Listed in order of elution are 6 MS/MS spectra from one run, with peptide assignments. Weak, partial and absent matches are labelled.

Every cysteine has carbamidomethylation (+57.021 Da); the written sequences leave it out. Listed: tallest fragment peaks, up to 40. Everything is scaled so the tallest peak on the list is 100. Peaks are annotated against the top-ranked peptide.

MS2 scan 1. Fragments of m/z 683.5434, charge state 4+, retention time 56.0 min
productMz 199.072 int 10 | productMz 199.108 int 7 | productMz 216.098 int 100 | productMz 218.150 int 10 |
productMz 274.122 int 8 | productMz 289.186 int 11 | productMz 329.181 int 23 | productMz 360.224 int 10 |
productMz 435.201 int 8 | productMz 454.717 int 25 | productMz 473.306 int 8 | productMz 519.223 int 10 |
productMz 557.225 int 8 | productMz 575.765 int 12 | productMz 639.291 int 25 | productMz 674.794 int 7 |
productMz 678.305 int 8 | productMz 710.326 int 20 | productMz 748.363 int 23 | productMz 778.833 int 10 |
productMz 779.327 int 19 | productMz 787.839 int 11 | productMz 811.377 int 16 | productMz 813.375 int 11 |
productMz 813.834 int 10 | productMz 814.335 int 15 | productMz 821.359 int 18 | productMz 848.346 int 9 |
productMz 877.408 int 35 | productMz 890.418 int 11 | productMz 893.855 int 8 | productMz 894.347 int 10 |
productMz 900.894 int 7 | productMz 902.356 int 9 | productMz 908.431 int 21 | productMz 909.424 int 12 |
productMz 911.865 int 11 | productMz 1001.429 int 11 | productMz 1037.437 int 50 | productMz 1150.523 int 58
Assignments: 435.201 y4 | 454.717 y9^2 | 639.291 y6 | 710.326 y7 | 778.833 b13-18^2 | 779.327 b13-17^2 | 787.839 b13^2 | 811.377 y8 | 890.418 y9-18 | 902.356 b15-18^2 | 908.431 y9 | 1001.429 b8-17
Putative peptide: QQDHICVHPEQSDCSPTAGFCAGK via the M+2 peak
Probability correct: 85%
Calculated monoisotopic mass: 2728.1428 Da; Source protein: Chitin-binding type-2 domain-containing protein (NEMVEDRAFT_v1g198703, A7RL58); Organism: Nematostella vectensis; Neutral mass: 2730.144 Da (M+2 peak); Stretches of unproven order: Q1-D13, C14-S15, G19-F20, C21-K24

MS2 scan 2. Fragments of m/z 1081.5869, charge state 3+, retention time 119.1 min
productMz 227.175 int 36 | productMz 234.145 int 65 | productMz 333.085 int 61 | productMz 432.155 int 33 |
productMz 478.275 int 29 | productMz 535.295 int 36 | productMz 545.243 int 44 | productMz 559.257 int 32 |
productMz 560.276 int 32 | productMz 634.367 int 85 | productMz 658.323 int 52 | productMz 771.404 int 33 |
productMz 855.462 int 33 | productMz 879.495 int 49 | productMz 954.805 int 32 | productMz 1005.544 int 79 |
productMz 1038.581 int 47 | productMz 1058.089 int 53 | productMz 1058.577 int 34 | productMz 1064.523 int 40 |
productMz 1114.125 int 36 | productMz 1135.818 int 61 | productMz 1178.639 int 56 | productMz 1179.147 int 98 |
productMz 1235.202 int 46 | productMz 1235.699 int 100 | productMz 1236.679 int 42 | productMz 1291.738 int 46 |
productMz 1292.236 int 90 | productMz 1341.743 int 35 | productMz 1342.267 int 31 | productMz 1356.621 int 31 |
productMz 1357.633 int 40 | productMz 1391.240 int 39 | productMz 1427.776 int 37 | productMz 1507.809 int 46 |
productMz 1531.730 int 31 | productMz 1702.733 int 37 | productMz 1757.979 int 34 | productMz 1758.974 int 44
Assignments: 227.175 b2 | 234.145 y2 | 333.085 internal CGD | 432.155 internal CGDV | 559.257 b5 | 658.323 b6 | 771.404 b7 | 879.495 y16^2 | 1058.089 y19^2 | 1179.147 y21^2 | 1235.699 y22^2 | 1292.236 y23^2 | 1341.743 y24^2 | 1391.240 b25^2 | 1427.776 y26^2 | 1507.809 y27^2 | 1757.979 y16 | 1758.974 y16 M+1
Putative peptide: LLCGDVILEINN[Deamidated]KPVAGYTRPDVLELISK via the M+2 peak
Probability correct: 50%
Alternative assignments: LLCGDVILEIN[Deamidated]NKPVAGYTRPDVLELISK via the M+2 peak (confidence 40%)
Source protein: Uncharacterized protein (NEMVEDRAFT_v1g20232, A7S157); Organism: Nematostella vectensis; Neutral mass: 3241.739 Da (M+2 peak)

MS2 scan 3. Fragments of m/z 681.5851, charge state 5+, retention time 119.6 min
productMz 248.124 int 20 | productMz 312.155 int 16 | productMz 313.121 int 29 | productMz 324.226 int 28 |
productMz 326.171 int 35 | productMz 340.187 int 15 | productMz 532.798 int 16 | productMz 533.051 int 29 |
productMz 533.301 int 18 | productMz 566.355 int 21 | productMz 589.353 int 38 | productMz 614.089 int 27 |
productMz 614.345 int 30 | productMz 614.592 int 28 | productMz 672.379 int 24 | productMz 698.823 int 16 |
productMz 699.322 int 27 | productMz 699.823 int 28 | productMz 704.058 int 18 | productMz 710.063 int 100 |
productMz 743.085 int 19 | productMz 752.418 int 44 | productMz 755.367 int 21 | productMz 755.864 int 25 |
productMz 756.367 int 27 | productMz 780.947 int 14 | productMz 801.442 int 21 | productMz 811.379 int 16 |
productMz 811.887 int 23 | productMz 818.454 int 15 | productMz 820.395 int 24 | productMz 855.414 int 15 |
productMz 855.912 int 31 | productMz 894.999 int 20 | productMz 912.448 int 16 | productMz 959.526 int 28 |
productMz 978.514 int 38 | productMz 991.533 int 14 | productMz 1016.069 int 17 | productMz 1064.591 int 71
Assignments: 324.226 internal PLL | 326.171 internal PEV | 340.187 internal PLE | 566.355 internal PLLLE | 710.063 y19^3 | 743.085 y20^3 | 780.947 y14^2 | 818.454 y22^3 | 894.999 y16^2 | 959.526 y17^2 | 1016.069 y18^2 | 1064.591 y19^2
Putative peptide: VVPLLLEGEPEVPLELDSALKDAVHLDHVKK via the M+1 peak
Probability correct: 60%
Neutral mass: 3402.889 Da (M+1 peak)

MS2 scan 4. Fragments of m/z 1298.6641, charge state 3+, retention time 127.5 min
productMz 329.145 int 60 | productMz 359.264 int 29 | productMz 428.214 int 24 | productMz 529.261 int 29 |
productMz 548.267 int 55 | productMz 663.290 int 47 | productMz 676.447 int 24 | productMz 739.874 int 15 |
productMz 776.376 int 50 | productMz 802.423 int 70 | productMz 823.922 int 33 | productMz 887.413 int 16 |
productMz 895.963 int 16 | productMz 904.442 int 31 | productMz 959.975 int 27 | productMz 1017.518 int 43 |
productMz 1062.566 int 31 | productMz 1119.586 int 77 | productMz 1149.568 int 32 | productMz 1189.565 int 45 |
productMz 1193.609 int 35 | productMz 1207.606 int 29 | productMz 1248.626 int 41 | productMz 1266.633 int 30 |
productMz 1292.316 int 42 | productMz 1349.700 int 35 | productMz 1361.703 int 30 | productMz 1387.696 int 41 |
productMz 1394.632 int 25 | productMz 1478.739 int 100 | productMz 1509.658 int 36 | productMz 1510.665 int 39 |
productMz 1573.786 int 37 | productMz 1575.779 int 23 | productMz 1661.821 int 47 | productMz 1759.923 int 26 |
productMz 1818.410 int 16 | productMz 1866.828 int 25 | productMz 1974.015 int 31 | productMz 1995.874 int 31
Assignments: 359.264 y3 | 676.447 y6 | 739.874 b14^2 | 802.423 b8 | 823.922 b16^2 | 959.975 y17^2 | 1062.566 y9 | 1119.586 y10 | 1193.609 b11 | 1207.606 y22^2 | 1248.626 y11 | 1292.316 p-17^3 | 1349.700 b13 | 1361.703 y12 | 1478.739 b14 | 1575.779 b15 | 1661.821 y15 | 1759.923 b17 | 1974.015 b19
Putative peptide: TRPGAATFPFFGVEPAIVDEKGNELEGPCEGFLVIK via the M+2 peak
Probability correct: 90%
Calculated monoisotopic mass: 3890.9553 Da; Source protein: acetate--CoA ligase (NEMVEDRAFT_v1g184779, A7S2B4); Organism: Nematostella vectensis; Neutral mass: 3892.970 Da (M+2 peak); Stretches of unproven order: T1-F8, P9-F11, G12-V13, V18-D19, E20-K21, G22-E24, P28-E30, G31-L33, V34-K36

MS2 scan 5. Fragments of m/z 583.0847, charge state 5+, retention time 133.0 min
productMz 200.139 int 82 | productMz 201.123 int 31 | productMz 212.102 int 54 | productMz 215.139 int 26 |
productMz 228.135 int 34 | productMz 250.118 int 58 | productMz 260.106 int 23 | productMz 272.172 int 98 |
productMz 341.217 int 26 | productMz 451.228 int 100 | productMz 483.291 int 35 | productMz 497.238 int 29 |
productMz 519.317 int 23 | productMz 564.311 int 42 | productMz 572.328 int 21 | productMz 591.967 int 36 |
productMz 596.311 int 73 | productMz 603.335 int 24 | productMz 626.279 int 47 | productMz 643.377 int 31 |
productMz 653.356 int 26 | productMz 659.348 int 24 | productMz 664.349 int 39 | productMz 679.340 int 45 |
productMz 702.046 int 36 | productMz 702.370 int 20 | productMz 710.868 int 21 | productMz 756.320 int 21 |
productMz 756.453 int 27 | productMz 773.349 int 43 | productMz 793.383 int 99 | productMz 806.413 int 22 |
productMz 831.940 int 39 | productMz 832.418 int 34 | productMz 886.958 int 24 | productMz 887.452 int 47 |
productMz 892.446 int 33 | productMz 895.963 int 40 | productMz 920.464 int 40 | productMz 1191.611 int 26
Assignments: 212.102 b2 | 497.238 b5 | 596.311 y10^2 | 626.279 b6 | 659.348 y5 | 756.320 b7-17 | 773.349 b7 | 806.413 y6 | 920.464 y7 | 1191.611 y10
Putative peptide: PNLGDEFPNFTADSTIGTINFHDFIK via the M+1 peak
Probability correct: 85%
Calculated monoisotopic mass: 2909.3872 Da; Source protein: Thioredoxin domain-containing protein (NEMVEDRAFT_v1g234225, A7RMT9); Organism: Nematostella vectensis; Neutral mass: 2910.387 Da (M+1 peak); Stretches of unproven order: P1-N2, L3-D5, P8-I16, G17-I19, H22-K26

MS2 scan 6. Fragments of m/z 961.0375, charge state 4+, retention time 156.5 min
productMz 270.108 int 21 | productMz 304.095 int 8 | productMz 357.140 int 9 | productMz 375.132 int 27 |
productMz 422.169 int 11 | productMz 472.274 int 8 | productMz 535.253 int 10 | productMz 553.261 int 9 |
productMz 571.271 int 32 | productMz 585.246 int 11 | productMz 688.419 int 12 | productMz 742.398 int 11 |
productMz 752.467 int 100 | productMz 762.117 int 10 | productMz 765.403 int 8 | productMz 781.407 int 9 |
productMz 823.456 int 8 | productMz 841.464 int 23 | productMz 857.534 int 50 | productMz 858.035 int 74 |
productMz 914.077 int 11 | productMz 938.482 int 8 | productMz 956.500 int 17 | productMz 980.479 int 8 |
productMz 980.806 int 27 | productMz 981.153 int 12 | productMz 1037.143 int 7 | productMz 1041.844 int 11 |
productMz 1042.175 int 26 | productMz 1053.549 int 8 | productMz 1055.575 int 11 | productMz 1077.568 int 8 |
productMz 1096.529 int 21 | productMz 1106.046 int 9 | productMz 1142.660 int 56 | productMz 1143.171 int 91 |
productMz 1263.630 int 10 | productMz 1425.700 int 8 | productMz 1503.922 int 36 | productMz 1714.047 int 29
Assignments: 270.108 internal PDG | 357.140 internal PDGS | 571.271 internal PDGSTL | 742.398 b7 | 752.467 y15^2 | 762.117 y23^3 | 823.456 b8-18 | 841.464 b8 | 857.534 y17^2 | 858.035 y17^2 M+1 | 914.077 y18^2 | 938.482 b9-18 | 956.500 b9 | 1055.575 b10 | 1142.660 y23^2 | 1143.171 y23^2 M+1 | 1425.700 b14-18 | 1503.922 y15 | 1714.047 y17
Putative peptide: LGTEVELVDVGTETLPDGSTLPLPPVLLGILGSNPAKK via the M+1 peak
Probability correct: 60%
Neutral mass: 3840.121 Da (M+1 peak)

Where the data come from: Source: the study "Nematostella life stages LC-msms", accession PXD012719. Sample source (organism): Nematostella vectensis. Protease: trypsin. Which instrument and fragmentation? Q Exactive and HCD.